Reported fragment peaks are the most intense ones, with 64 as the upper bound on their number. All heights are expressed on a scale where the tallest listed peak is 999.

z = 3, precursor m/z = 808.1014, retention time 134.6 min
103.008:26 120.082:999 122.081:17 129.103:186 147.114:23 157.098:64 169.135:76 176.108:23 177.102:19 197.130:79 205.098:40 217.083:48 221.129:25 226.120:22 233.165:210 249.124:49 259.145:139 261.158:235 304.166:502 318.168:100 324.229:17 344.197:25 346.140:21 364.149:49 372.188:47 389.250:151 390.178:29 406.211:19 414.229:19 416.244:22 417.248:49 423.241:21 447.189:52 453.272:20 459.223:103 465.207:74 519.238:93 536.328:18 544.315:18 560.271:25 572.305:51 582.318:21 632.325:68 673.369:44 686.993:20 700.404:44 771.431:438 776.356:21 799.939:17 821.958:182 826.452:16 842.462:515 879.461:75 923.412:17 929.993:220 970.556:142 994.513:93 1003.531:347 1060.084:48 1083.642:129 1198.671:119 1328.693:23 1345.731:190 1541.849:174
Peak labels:
120.082,imm F
129.103,a2
147.114,y1
157.098,b2
169.135,int. PV-CO
177.102,int. GF-CO
197.130,int. PV
205.098,int. GF
217.083,int. TD
221.129,int. FT-CO
249.124,int. FT
261.158,y2
304.166,b3
324.229,int. PII
344.197,int. PVF
346.140,int. FTD-H2O
364.149,int. FTD
372.188,y3-H2O
417.248,b4
453.272,int. PIIE
459.223,int. PVFD
519.238,y4
572.305,int. PVFDL
632.325,y5
673.369,y11 2+
700.404,int. PVFDLK
771.431,y13 2+
821.958,y14 2+
842.462,y7
879.461,y15 2+
929.993,y16 2+
970.556,y8
994.513,y17-H2O 2+
1003.531,y17 2+
1060.084,y18 2+
1083.642,y9
1198.671,y10
1328.693,y11-NH3
1345.731,y11
1541.849,y13
Candidate sequences: {"VGFIFTDTPVFDLKPIIEENK": "99%"}
Formula: C115H176N24O33
Calculated mass: 2421.2832 Da
Error: -0.3 ppm
Intensity explained: 84%
Bonds covered: 16 of 20
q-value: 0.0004
Precursor neutral mass: 2421.282 Da
Order taken from the database: V1-G2, P9-V10, P15-I16

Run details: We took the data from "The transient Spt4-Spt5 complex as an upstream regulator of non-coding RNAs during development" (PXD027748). Origin (species): Paramecium tetraurelia. Sample conditions: material: whole-cell extract; time: beginning of sexual cycle (meiosis); medium: WGP medium, then starved; extract: anti-FLAG immunoprecipitate. Proteins were digested with trypsin. Acquisition instrument: Q Exactive.